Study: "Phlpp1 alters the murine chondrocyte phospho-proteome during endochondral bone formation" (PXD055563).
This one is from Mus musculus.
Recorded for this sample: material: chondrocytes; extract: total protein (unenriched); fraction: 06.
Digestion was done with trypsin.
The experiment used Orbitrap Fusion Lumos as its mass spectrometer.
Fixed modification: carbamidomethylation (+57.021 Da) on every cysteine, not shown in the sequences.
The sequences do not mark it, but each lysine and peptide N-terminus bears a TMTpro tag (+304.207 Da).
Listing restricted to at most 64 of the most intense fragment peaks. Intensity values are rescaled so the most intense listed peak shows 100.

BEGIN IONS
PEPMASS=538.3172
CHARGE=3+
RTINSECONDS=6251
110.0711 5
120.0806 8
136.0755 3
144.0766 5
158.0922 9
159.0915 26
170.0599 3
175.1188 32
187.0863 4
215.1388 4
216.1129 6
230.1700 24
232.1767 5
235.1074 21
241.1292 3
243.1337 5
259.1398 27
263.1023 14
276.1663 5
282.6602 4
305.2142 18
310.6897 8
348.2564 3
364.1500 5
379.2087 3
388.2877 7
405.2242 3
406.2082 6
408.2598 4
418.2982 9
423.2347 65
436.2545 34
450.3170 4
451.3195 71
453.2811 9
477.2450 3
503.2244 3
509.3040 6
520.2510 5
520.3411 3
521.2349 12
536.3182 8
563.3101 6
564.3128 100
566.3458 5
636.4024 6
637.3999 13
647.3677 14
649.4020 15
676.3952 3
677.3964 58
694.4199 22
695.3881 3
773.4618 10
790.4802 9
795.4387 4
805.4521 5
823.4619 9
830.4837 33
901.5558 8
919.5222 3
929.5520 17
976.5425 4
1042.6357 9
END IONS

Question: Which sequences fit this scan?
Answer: MQILEGWK
Assignment confidence: 0.99

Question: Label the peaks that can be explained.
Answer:
159.0915	imm(W)
215.1388	LE-CO internal
243.1337	LE internal
305.2142	cleaved tag
310.6897	y2-NH3²⁺
408.2598	a1
436.2545	b1
451.3195	y1
536.3182	a2
564.3128	b2
637.3999	y2
649.4020	a3
677.3964	b3
694.4199	y3
790.4802	b4
805.4521	y4-H2O
823.4619	y4
919.5222	b5
976.5425	b6

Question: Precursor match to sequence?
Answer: Calculation gives m/z 538.3174, hence an error of -0.4 ppm.

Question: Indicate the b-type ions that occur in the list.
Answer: b1, b2, b3, b4, b5 and b6.